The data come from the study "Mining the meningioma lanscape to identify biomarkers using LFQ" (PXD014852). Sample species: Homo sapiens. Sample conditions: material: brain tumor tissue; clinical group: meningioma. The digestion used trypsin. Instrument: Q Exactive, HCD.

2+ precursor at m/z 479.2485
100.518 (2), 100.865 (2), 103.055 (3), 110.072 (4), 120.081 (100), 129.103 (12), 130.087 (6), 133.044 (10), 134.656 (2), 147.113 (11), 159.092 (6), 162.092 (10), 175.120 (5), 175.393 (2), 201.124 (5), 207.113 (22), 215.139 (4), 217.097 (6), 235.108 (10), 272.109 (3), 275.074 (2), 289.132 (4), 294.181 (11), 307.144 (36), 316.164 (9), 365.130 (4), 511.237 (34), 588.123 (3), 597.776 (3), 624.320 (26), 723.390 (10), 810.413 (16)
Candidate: FSVLGFC[+57.0215]K
Probability: 0.99
Formula: C45H68N10O11S
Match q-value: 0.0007
Observed mass: 956.482 Da
Peak identities: y1 at 147.113, y2 at 307.144, y4 at 511.237, y5 at 624.320, y6 at 723.390, y7 at 810.413, b2 at 235.108, y1-H2O at 129.103, y1-NH3 at 130.087, y2-H2O at 289.132, b2-H2O at 217.097, b3-H2O at 316.164, a2 at 207.113, internal GFC[+57.0215] at 365.130, imm. F at 120.081, imm. C(cam) at 133.044